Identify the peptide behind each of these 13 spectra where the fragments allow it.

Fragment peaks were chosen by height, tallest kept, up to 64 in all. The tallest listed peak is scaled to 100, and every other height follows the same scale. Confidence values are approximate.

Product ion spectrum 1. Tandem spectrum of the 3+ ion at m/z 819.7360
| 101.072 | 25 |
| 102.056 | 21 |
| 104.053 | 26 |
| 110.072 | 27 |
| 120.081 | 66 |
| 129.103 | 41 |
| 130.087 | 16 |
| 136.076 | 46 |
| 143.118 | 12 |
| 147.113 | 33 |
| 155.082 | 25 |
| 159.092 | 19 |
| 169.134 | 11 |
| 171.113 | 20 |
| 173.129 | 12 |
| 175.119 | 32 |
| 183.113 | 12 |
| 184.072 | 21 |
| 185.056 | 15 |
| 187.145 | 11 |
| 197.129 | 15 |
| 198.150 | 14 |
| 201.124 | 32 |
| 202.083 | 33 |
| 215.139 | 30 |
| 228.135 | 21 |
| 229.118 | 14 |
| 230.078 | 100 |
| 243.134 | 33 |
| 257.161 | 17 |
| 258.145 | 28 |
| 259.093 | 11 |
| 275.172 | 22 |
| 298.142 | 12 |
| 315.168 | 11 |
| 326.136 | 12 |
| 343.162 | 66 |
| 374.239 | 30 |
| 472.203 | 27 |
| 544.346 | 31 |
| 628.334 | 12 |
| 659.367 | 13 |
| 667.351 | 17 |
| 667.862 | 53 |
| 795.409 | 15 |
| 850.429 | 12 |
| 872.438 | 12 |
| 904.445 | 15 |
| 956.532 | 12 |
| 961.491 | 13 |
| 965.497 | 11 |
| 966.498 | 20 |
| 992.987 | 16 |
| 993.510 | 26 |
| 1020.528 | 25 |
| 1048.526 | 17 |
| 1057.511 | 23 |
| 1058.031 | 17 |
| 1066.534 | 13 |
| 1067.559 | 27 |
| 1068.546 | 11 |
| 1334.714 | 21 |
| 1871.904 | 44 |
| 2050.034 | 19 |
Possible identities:
1) NDIELEELDEHVTM(ox)LDGLVQK selected as M+1: 99%
Assigned peaks:
* 147.113 = y1
* 275.172 = y2
* 374.239 = y3
* 544.346 = y5
* 659.367 = y6
* 1020.528 = y9
* 1871.904 = y16
* 992.987 = y17^2
* 1057.511 = y18^2
* 230.078 = b2
* 343.162 = b3
* 472.203 = b4
* 129.103 = y1-18
* 130.087 = y1-17
* 257.161 = y2-18
* 258.145 = y2-17
* 2050.034 = y18-64
* 1048.526 = y18-18^2
* 326.136 = b3-17
* 202.083 = a2
* 315.168 = a3
* 101.072 = Imm-Q
* 102.056 = Imm-E
* 104.053 = Imm-M
* 110.072 = Imm-H

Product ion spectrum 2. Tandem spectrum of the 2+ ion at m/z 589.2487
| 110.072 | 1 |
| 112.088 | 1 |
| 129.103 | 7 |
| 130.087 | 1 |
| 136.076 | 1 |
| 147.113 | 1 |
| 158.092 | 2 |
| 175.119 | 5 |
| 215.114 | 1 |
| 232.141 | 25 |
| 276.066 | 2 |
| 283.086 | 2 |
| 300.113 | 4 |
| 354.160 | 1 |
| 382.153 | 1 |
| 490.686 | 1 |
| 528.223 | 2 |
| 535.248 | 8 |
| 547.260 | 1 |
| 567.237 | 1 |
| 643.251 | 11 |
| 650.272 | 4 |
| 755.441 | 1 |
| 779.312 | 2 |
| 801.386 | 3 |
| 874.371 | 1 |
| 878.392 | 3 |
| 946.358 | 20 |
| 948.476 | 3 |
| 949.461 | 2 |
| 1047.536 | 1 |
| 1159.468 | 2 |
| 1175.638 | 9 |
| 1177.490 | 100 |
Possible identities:
1) C(pyrocam)RVEDSTDGR: 75%
Assigned peaks:
* 175.119 = y1
* 232.141 = y2
* 535.248 = y5
* 650.272 = y6
* 779.312 = y7
* 878.392 = y8
* 300.113 = b2
* 528.223 = b4
* 643.251 = b5
* 946.358 = b8
* 158.092 = y1-17
* 215.114 = y2-17
* 283.086 = b2-17
* 382.153 = b3-17
* 1177.490 = prec
* 112.088 = Imm-R-17

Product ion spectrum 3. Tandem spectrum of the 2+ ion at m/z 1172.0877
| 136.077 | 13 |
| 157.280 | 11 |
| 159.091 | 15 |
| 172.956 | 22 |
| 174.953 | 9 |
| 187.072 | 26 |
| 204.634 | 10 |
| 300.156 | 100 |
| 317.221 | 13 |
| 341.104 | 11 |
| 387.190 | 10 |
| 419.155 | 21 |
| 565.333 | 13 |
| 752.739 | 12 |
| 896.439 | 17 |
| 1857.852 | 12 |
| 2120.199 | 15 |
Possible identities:
1) DALLSYSN(deam)GIDALLESDTFGLK: 45%
2) DALLSYSNGIDALLESDTFGLK selected as M+1: 15%
A deamidated peptide is hard to tell from a heavier isotope of the unmodified one.
Assigned peaks, taking the likeliest candidate:
* 317.221 = y3
* 565.333 = y5
* 896.439 = y8
* 187.072 = b2
* 300.156 = b3
* 136.077 = Imm-Y

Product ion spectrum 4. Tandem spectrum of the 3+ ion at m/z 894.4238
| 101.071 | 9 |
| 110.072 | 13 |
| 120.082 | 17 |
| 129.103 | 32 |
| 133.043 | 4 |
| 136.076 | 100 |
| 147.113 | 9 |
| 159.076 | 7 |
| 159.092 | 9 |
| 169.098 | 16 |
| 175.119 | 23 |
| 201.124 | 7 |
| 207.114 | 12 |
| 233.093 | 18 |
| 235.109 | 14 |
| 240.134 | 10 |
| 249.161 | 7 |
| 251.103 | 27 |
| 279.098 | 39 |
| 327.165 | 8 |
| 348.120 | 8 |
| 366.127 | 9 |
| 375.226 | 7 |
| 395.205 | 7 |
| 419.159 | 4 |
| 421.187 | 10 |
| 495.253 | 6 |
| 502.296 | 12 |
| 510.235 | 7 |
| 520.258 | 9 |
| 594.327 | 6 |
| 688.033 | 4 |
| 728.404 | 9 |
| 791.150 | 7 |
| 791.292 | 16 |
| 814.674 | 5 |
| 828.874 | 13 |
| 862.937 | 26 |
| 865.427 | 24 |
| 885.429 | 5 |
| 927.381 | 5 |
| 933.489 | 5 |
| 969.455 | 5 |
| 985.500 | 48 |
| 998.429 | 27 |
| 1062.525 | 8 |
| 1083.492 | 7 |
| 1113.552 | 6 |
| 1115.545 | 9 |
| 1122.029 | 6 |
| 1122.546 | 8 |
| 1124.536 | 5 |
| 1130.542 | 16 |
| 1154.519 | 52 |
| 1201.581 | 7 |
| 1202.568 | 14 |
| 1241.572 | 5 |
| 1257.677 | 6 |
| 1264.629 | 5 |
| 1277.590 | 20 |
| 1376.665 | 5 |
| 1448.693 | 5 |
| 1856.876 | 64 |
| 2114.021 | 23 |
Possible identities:
1) YDSAESTIEVHAVYEPEQEGGLQK selected as M+2: 90%
Assigned peaks:
* 147.113 = y1
* 502.296 = y5
* 985.500 = y9
* 1277.590 = y11
* 1376.665 = y12
* 2114.021 = y19
* 1122.029 = y20^2
* 279.098 = b2
* 366.127 = b3
* 129.103 = y1-18
* 1113.552 = y20-17^2
* 348.120 = b3-18
* 419.159 = b4-18
* 251.103 = a2
* 101.071 = Imm-Q
* 110.072 = Imm-H
* 136.076 = Imm-Y

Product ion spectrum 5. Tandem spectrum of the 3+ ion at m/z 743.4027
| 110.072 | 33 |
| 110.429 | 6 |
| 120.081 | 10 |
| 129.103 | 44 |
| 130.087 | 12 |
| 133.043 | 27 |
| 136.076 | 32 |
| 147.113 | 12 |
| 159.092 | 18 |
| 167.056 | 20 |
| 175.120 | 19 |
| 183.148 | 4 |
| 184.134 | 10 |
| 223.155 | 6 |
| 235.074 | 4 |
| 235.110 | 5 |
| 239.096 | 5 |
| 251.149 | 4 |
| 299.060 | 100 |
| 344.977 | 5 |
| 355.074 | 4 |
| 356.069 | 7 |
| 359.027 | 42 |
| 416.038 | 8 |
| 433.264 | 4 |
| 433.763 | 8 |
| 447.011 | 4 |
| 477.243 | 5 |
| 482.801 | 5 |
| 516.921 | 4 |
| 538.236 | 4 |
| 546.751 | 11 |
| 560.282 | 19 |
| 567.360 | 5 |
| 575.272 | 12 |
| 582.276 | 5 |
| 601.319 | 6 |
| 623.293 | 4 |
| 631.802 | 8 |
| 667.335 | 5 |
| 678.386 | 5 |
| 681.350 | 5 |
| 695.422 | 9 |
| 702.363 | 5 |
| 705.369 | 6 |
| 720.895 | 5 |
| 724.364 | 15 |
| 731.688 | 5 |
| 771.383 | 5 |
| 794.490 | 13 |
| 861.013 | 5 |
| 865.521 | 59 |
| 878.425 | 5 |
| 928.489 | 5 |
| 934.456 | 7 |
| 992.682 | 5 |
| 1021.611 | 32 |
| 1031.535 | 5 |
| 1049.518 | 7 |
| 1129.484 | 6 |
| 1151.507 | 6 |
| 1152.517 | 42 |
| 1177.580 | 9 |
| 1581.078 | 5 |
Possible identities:
1) IPEHKEEDNLGVAVQHAVLK selected as M+2: 99%
Assigned peaks:
* 147.113 = y1
* 567.360 = y5
* 695.422 = y6
* 794.490 = y7
* 865.521 = y8
* 433.264 = y8^2
* 482.801 = y9^2
* 1021.611 = y10
* 477.243 = b4
* 546.751 = b9^2
* 631.802 = b11^2
* 934.456 = b17^2
* 129.103 = y1-18
* 130.087 = y1-17
* 678.386 = y6-17
* 538.236 = b9-17^2
* 623.293 = b11-17^2
* 1031.535 = b19-18^2
* 183.148 = a2
* 110.072 = Imm-H
* 433.763 = y8^2 isotope

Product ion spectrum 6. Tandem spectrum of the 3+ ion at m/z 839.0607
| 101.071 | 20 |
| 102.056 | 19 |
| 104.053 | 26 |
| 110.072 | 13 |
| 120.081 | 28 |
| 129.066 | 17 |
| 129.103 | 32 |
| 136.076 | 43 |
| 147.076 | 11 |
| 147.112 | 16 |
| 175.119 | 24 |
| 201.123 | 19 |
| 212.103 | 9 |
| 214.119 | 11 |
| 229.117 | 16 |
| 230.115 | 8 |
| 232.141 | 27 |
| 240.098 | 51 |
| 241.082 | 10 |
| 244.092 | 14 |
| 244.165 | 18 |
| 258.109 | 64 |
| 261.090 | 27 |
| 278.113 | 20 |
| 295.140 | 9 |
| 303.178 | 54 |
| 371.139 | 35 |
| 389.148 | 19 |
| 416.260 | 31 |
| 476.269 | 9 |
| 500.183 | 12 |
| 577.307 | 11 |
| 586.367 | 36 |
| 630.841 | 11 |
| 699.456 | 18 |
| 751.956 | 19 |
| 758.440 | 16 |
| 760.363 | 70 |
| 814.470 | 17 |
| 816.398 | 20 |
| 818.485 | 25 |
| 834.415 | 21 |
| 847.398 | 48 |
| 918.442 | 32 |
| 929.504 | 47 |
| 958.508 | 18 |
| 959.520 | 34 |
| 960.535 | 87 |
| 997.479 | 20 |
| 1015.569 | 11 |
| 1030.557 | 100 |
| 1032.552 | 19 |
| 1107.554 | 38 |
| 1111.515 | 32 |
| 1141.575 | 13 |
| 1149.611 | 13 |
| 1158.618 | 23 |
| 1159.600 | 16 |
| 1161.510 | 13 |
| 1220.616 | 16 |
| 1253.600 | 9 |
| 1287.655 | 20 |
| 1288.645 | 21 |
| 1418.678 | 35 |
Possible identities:
1) FAHYTTIYNIENEASPSSMNPK selected as M+1: 90%
Assigned peaks:
* 147.112 = y1
* 244.165 = y2
* 760.363 = y7
* 847.398 = y8
* 918.442 = y9
* 1161.510 = y11
* 834.415 = b7
* 997.479 = b8
* 1111.515 = b9
* 129.103 = y1-18
* 816.398 = b7-18
* 102.056 = Imm-E
* 104.053 = Imm-M
* 110.072 = Imm-H
* 120.081 = Imm-F
* 136.076 = Imm-Y

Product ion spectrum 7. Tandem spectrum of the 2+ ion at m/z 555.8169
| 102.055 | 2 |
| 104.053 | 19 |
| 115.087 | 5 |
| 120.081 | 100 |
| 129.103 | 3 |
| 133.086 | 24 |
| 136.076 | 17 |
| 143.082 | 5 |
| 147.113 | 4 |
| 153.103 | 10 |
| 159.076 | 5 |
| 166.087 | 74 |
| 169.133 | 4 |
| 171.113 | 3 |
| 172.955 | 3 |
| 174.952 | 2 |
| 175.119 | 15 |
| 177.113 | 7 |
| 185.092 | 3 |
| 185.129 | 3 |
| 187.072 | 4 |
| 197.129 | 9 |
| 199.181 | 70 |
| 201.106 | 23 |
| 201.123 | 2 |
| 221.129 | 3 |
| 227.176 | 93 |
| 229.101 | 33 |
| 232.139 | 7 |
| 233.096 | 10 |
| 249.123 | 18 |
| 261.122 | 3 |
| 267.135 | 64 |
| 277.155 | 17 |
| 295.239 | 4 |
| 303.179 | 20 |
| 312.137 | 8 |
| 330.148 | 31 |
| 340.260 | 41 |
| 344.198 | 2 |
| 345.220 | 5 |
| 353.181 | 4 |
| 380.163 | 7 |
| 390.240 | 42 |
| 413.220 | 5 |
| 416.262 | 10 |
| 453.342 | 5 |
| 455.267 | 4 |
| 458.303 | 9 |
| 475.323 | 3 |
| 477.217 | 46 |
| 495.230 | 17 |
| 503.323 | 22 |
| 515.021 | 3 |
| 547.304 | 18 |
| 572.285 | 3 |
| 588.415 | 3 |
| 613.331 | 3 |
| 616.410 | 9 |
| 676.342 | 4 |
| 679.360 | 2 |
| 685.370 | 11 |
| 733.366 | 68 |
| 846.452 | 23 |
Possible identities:
1) LLILYPMTF: 99%
Assigned peaks:
* 166.087 = y1
* 267.135 = y2
* 495.230 = y4
* 227.176 = b2
* 340.260 = b3
* 453.342 = b4
* 616.410 = b5
* 249.123 = y2-18
* 380.163 = y3-18
* 477.217 = y4-18
* 199.181 = a2
* 588.415 = a5
* 547.304 = prec-17^2
* 201.106 = internal PM-28
* 229.101 = internal PM
* 233.096 = internal MT
* 261.122 = internal YP
* 277.155 = internal LY
* 312.137 = internal PMT-18
* 330.148 = internal PMT
* 390.240 = internal ILY
* 503.323 = internal LILY
* 104.053 = Imm-M
* 120.081 = Imm-F
* 136.076 = Imm-Y

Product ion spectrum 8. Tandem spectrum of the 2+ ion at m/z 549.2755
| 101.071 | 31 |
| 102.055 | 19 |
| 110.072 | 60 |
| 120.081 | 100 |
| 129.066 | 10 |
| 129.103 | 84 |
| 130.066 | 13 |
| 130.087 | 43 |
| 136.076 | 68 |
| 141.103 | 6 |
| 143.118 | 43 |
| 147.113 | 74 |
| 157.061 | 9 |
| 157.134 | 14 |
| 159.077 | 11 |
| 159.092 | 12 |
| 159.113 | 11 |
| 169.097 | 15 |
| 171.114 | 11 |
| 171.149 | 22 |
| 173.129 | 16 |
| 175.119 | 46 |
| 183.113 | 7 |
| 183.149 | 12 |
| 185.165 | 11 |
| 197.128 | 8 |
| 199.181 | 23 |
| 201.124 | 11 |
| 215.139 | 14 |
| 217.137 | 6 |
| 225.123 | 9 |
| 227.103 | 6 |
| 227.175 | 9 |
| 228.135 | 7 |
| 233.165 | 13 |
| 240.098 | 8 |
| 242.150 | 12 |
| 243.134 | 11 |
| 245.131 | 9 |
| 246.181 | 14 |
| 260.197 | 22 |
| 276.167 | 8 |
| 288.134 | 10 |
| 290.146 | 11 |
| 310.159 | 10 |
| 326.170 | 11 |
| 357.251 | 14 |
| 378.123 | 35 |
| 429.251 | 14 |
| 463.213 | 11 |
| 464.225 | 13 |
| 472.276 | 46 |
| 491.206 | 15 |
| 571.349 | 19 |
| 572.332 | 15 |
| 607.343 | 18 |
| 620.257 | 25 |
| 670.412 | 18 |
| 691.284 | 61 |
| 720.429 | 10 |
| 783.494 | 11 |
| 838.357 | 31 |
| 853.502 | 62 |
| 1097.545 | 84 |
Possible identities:
1) C(pyrocam)PHIEAFLK: 75%
Assigned peaks:
* 147.113 = y1
* 260.197 = y2
* 607.343 = y5
* 720.429 = y6
* 429.251 = y7^2
* 378.123 = b3
* 491.206 = b4
* 620.257 = b5
* 691.284 = b6
* 838.357 = b7
* 129.103 = y1-18
* 130.087 = y1-17
* 463.213 = a4
* 1097.545 = prec
* 102.055 = Imm-E
* 110.072 = Imm-H
* 120.081 = Imm-F

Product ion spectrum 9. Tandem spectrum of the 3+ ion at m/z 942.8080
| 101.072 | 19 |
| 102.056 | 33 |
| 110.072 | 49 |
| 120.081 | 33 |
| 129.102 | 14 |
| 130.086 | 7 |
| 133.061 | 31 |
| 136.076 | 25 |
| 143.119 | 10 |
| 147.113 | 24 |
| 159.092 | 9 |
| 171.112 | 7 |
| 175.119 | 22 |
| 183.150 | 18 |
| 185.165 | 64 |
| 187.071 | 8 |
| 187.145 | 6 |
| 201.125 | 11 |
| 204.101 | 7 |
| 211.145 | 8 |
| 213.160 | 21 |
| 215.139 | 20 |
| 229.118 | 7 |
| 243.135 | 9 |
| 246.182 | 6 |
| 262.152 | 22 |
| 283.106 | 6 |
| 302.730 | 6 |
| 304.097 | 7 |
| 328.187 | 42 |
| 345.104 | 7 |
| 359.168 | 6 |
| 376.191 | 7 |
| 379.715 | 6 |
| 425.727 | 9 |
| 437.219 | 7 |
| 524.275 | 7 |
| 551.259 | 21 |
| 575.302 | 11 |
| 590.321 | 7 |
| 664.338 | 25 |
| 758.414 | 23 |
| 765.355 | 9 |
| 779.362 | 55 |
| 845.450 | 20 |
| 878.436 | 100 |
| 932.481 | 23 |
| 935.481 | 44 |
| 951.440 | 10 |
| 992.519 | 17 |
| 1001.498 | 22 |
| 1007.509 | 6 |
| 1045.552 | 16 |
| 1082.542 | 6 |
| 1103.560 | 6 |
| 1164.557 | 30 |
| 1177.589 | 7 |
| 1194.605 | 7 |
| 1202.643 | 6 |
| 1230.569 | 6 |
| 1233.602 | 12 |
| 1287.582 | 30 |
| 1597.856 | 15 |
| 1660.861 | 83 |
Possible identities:
1) IVDMGLDKEYPPM(ox)TGLLNFVEEAVK selected as M+2: 90%
Assigned peaks:
* 147.113 = y1
* 246.182 = y2
* 575.302 = y5
* 935.481 = y8
* 1660.861 = y15
* 213.160 = b2
* 328.187 = b3
* 1001.498 = b9
* 1164.557 = b10
* 129.102 = y1-18
* 130.086 = y1-17
* 185.165 = a2
* 304.097 = internal DMG
* 102.056 = Imm-E
* 120.081 = Imm-F
* 136.076 = Imm-Y

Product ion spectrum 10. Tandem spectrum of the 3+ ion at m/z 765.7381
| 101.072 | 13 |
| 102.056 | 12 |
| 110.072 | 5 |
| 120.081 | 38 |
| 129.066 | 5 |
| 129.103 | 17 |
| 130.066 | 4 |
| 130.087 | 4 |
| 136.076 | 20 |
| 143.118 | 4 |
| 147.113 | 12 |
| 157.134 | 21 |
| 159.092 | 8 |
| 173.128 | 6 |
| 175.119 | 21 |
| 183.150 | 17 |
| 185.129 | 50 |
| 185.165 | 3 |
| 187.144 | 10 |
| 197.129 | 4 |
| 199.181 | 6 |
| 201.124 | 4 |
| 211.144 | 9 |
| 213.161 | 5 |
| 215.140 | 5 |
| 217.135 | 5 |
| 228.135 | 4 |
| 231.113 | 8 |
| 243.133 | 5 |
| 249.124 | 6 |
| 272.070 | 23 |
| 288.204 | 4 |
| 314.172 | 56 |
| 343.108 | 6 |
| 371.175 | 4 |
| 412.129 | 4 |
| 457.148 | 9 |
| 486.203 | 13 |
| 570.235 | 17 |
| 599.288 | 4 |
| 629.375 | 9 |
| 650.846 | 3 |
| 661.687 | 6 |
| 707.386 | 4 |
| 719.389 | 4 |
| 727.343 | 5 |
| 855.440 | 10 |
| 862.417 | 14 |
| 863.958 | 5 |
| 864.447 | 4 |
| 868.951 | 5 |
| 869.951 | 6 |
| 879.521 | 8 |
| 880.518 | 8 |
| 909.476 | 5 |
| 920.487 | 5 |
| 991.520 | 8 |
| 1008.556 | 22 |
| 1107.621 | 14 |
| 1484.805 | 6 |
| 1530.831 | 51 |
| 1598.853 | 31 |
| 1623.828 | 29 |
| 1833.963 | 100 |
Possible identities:
1) LAEFPLC(cam)DLQVELHQNVLR selected as M+1: 99%
Assigned peaks:
* 175.119 = y1
* 288.204 = y2
* 629.375 = y5
* 879.521 = y7
* 1008.556 = y8
* 1107.621 = y9
* 1623.828 = y13
* 868.951 = y14^2
* 1833.963 = y15
* 185.129 = b2
* 314.172 = b3
* 991.520 = y8-17
* 157.134 = a2
* 183.150 = internal PL-28
* 185.165 = internal VL-28
* 211.144 = internal PL
* 213.161 = internal VL
* 215.140 = internal EL-28
* 228.135 = internal QV
* 243.133 = internal EL
* 371.175 = internal PLC(cam)
* 486.203 = internal PLC(cam)D
* 599.288 = internal PLC(cam)DL
* 727.343 = internal PLC(cam)DLQ
* 101.072 = Imm-Q
* 102.056 = Imm-E
* 110.072 = Imm-H
* 120.081 = Imm-F
* 880.518 = y7 isotope

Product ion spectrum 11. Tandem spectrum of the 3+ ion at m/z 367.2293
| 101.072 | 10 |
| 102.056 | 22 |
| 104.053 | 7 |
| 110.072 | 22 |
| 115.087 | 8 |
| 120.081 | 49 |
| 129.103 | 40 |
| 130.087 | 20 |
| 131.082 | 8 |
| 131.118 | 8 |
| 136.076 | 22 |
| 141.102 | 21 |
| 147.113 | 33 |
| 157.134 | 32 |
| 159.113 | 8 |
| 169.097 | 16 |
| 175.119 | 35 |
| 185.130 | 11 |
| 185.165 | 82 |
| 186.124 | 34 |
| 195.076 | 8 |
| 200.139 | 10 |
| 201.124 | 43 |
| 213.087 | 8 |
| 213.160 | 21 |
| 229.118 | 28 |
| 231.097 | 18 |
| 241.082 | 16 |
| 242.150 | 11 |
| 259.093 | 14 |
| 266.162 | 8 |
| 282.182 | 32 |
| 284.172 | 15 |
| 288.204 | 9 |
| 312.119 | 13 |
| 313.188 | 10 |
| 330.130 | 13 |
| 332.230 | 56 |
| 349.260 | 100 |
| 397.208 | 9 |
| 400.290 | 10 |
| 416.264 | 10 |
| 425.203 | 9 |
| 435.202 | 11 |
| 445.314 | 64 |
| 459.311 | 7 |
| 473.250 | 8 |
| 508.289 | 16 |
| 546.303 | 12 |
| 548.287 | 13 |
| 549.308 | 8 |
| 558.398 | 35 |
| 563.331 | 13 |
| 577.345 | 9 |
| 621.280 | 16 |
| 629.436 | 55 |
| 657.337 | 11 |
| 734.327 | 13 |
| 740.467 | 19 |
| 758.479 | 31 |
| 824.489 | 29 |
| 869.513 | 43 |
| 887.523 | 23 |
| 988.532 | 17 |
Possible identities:
1) LVEEALLK(cam)K: 90%
Assigned peaks:
* 147.113 = y1
* 332.230 = y2
* 445.314 = y3
* 558.398 = y4
* 629.436 = y5
* 758.479 = y6
* 887.523 = y7
* 213.160 = b2
* 129.103 = y1-18
* 130.087 = y1-17
* 740.467 = y6-18
* 869.513 = y7-18
* 185.165 = a2
* 312.119 = internal EEA-18
* 330.130 = internal EEA
* 102.056 = Imm-E

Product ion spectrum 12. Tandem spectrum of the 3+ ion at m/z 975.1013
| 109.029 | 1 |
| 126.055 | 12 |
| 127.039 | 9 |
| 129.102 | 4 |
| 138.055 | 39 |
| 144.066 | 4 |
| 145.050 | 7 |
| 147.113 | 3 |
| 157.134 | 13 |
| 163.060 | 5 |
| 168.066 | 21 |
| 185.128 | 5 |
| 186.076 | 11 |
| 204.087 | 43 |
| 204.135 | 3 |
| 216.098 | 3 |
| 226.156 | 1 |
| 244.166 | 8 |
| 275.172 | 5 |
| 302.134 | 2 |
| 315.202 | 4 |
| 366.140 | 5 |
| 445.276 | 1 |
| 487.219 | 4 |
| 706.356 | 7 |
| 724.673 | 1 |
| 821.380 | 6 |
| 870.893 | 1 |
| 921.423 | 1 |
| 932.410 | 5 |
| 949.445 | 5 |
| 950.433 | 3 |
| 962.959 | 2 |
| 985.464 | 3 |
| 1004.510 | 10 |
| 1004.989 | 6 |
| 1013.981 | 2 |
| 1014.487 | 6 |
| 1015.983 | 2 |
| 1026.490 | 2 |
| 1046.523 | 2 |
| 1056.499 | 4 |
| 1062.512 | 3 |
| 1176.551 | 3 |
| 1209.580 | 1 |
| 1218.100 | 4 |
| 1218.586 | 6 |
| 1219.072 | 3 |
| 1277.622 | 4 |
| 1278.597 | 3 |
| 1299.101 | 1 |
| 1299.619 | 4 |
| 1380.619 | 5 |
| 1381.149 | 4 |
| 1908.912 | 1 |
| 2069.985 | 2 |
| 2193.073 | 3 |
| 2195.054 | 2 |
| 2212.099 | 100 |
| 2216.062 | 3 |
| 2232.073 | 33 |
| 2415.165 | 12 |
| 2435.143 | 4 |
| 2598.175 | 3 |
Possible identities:
1) ATEANTENGGAGGETDAVTNIQN(deam)GGGGYAPK selected as M+1: 70%
Assigned peaks:
* 147.113 = y1
* 244.166 = y2
* 315.202 = y3
* 706.356 = y8
* 821.380 = y9
* 949.445 = y10
* 1062.512 = y11
* 1176.551 = y12
* 1277.622 = y13
* 302.134 = b3
* 487.219 = b5
* 129.102 = y1-18
* 226.156 = y2-18
* 932.410 = y10-17

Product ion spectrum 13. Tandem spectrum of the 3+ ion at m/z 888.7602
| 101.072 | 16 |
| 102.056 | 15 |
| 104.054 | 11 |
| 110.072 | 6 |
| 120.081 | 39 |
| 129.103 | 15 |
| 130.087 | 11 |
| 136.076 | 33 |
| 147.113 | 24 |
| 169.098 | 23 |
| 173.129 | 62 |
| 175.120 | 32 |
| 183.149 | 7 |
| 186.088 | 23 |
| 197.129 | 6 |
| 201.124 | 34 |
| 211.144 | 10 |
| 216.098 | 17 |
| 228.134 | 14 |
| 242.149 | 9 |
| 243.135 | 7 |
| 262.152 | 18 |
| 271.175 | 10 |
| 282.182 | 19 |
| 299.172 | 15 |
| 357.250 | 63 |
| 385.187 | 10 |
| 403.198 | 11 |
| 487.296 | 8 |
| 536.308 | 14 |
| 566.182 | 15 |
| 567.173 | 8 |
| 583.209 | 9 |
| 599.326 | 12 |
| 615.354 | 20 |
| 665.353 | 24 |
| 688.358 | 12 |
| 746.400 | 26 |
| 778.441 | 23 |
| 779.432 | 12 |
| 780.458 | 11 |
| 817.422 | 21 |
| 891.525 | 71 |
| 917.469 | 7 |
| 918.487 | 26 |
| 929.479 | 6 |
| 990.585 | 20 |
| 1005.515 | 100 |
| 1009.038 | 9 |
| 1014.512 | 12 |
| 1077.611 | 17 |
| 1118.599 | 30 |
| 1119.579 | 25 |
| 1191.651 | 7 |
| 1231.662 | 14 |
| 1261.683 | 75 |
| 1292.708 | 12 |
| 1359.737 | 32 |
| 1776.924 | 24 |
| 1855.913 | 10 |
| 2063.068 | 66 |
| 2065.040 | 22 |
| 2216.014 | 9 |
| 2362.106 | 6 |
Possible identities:
1) EGEGNNPESQYVQLLSTAFSHTVR selected as M+1: 85%
Assigned peaks:
* 175.120 = y1
* 599.326 = y5
* 746.400 = y6
* 817.422 = y7
* 918.487 = y8
* 1005.515 = y9
* 1118.599 = y10
* 1231.662 = y11
* 1359.737 = y12
* 2063.068 = y18
* 583.209 = b6-18
* 102.056 = a1
* 101.072 = Imm-Q
* 110.072 = Imm-H
* 120.081 = Imm-F
* 136.076 = Imm-Y

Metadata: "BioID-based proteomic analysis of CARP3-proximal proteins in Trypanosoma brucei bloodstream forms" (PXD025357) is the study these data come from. Sample species: Trypanosoma brucei. Peptides were produced with trypsin as the protease. Instrument = Q Exactive. The software merged each recognised isotope cluster into one peak at charge 1.